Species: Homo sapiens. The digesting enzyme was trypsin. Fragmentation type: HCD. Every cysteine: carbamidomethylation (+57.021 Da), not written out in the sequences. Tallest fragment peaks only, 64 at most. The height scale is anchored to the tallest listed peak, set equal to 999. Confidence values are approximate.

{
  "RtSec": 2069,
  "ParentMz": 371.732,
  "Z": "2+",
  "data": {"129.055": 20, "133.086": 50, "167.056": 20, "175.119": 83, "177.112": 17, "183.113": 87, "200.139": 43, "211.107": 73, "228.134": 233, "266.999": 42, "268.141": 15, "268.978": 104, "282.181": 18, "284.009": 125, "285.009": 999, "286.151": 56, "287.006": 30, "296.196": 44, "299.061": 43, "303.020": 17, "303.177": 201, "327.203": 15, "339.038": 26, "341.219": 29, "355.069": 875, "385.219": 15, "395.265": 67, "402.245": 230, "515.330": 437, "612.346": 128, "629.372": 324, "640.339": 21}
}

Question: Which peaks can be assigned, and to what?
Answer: 515.330 [y4] | 629.372 [y5] | 228.134 [b2] | 402.245 [y3] | 303.177 [y2] | 612.346 [y5-NH3] | 175.119 [y1] | 211.107 [b2-NH3] | 286.151 [y2-NH3] | 200.139 [a2] | 341.219 [b3] | 385.219 [y3-NH3] | 327.203 [NLV internal]

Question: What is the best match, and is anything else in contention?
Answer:
* LNLVQR, high

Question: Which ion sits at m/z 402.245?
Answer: m/z 402.245 corresponds to y3, i.e. the last 3 residues (VQR), charge 1+.

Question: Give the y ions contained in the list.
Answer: y1, y2, y3, y4 and y5.